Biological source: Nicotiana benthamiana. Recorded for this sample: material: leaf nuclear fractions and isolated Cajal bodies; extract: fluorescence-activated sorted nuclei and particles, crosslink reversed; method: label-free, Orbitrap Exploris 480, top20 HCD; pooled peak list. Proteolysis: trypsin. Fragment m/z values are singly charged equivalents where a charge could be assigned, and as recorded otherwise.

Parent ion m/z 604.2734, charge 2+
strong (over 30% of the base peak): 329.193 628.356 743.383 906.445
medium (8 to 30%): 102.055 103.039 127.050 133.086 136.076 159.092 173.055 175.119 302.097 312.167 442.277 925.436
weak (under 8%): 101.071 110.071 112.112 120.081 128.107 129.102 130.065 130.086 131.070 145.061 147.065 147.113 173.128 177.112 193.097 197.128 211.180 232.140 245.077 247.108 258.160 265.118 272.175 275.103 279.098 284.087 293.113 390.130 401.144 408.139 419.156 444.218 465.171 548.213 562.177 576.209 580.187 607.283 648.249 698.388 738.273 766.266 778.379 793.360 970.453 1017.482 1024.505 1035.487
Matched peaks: imm. E at 102.055; imm. Y at 136.076; a2 at 145.061; imm. W at 159.092; b2 at 173.055; y1 at 175.119; y2 at 232.140; internal DE at 245.077; internal EY-CO at 265.118; internal EY-H2O at 275.103; internal YD at 279.098; b3-H2O at 284.087; internal EY at 293.113; b3 at 302.097; y3-NH3 at 312.167; y3 at 329.193; internal DEY-H2O at 390.130; internal DEY at 408.139; y4 at 442.277; b5-H2O at 562.177; b5 at 580.187; y5 at 628.356; a6 at 738.273; y6 at 743.383; b6 at 766.266; y7 at 906.445; y8-H2O at 1017.482; y8 at 1035.487
Ranked matches:
1. GDEYDWIPGR, near certain, 99%
Modifications: none
Monoisotopic mass: 1206.5306 Da
Error: +1.4 ppm
Bond coverage: 8 of 9
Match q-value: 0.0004
Precursor neutral mass: 1206.532 Da